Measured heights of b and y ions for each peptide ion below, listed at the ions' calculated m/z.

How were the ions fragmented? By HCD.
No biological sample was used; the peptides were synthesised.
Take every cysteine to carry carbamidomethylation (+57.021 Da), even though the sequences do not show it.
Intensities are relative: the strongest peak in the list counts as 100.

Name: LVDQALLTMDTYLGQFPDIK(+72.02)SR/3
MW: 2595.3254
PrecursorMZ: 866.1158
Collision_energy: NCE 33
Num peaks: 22
175.119 21 y1
213.160 8 b2
262.151 7 y2
328.187 4 b3
394.219 21 y6++
456.245 3 b4
462.267 10 y3
467.753 3 y7++
527.282 12 b5
575.351 28 y4
640.366 10 b6
690.378 11 y5
753.451 7 b7
787.431 100 y6
854.498 5 b8
934.499 38 y7
985.539 5 b9
1062.558 10 y8
1119.579 55 y9
1201.613 3 b11
1232.663 14 y10
1395.727 5 y11

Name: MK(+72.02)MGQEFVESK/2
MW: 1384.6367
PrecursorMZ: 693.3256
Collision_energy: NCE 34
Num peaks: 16
147.113 35 y1
234.145 35 y2
305.166 2 y5++
332.164 82 b2
363.187 26 y3
462.256 26 y4
463.204 11 b3
609.324 21 y5
627.805 7 y10++
648.284 3 b5
738.367 14 y6
777.327 6 b6
866.425 4 y7
923.447 68 y8
1054.487 100 y9
1254.604 13 y10

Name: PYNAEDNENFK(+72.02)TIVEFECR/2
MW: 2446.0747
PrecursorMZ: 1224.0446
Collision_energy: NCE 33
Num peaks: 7
175.119 55 y1
261.123 59 b2
375.166 100 b3
446.203 40 b4
575.246 21 b5
804.316 16 b7
933.358 15 b8

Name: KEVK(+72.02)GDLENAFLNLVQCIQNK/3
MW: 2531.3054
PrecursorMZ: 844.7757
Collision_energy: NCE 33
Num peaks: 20
147.113 51 y1
195.111 12 y3++
258.145 24 b2
261.156 42 y2
357.213 18 b3
389.214 36 y3
502.298 18 y4
543.277 32 b9++
557.329 28 b4
578.796 65 b10++
729.378 32 b6
765.894 18 b13++
822.436 67 b14++
842.462 25 b7
971.504 34 b8
1085.547 34 b9
1156.584 100 b10
1303.653 39 b11
1416.737 17 b12
1530.780 15 b13

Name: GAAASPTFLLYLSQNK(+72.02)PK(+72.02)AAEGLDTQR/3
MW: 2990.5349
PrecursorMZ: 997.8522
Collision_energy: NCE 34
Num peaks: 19
129.066 10 b2
136.074 33 Y immonium
175.119 62 y1
200.103 14 b3
358.172 6 b5
404.225 29 y3
519.252 8 y4
629.325 19 y11++
689.358 28 y6
818.400 12 y7
889.437 21 y8
929.509 9 b10
960.474 29 y9
1088.566 10 y18++
1160.591 10 y10
1257.643 100 y11
1396.727 23 y24++
1457.759 8 y12
1467.764 10 y26++

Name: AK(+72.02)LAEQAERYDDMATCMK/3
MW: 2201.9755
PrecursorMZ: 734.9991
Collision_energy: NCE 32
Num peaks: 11
147.113 56 y1
219.596 8 y3++
272.160 100 b2
278.153 12 y2
385.245 13 b3
456.282 2 b4
457.235 5 b8++
645.767 3 y10++
741.309 3 y6
883.407 13 b15++
1232.627 2 b10

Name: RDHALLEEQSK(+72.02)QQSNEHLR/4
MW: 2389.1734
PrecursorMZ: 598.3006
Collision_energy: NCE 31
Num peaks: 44
175.119 41 y1
205.101 43 b3++
213.135 6 y3++
240.619 56 b4++
272.135 7 b2
279.152 3 b7+++
288.203 19 y2
295.151 4 y7+++
297.161 58 b5++
353.703 49 b6++
409.194 37 b3
418.225 29 b7++
425.262 56 y3
442.223 10 y7++
460.569 3 b11+++
480.231 80 b4
482.746 21 b8++
503.255 15 b12+++
546.775 31 b9++
554.305 20 y4
562.268 1 y13+++
590.291 27 b10++
593.315 100 b5
599.962 7 y14+++
606.310 26 y9++
649.826 12 y10++
668.347 11 y5
690.349 18 b11++
706.399 26 b6
713.855 14 y11++
755.379 79 y6
778.377 26 y12++
818.408 3 b13++
835.442 27 b7
842.898 18 y13++
883.438 64 y7
899.440 36 y14++
964.485 15 b8
1011.497 42 y8
1092.543 10 b9
1179.575 14 b10
1211.613 6 y9
1298.645 12 y10
1426.703 2 y11

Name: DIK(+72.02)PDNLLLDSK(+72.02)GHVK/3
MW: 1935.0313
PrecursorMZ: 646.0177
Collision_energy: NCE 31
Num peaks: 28
147.113 100 y1
229.118 49 b2
246.181 26 y2
378.182 4 b6++
383.240 11 y3
421.722 2 y7++
429.234 32 b3
434.724 4 b7++
440.262 19 y4
478.264 58 y8++
491.266 4 b8++
534.806 13 y9++
640.378 27 y5
641.314 1 b5
648.370 14 y11++
705.883 7 y12++
727.410 22 y6
754.409 67 y13++
755.357 16 b6
842.437 61 y7
854.467 53 y14++
868.441 18 b7
955.521 89 y8
981.525 5 b8
1068.605 41 y9
1181.689 3 y10
1295.732 13 y11
1410.759 6 y12

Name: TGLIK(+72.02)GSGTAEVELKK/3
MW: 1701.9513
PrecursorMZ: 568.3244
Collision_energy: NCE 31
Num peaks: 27
147.113 77 y1
159.076 84 b2
272.160 78 b3
275.208 9 y2
293.184 2 b5++
308.705 5 y5++
385.245 6 b4
388.292 11 y3
444.245 6 b9++
459.269 14 y8++
487.779 4 y9++
517.334 15 y4
531.295 35 y10++
559.806 75 y11++
585.361 5 b5
616.403 31 y5
659.864 100 y12++
716.406 31 y13++
745.445 21 y6
801.459 16 y15++
887.483 5 b9
917.530 6 y8
974.552 15 y9
1061.584 9 y10
1087.563 5 b11
1118.605 19 y11
1318.721 2 y12

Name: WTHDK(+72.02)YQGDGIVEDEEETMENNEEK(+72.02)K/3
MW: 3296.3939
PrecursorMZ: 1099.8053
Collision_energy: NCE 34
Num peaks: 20
147.113 43 y1
347.229 95 y2
476.271 38 y3
605.314 31 y4
630.768 48 b10++
719.357 53 y5
740.336 60 b5
833.400 56 y6
903.400 47 b6
962.443 82 y7
1031.458 58 b7
1088.480 18 b8
1093.483 96 y8
1194.531 79 y9
1203.506 46 b9
1260.528 100 b10
1323.573 38 y10
1373.612 84 b11
1452.616 19 y11
1472.680 27 b12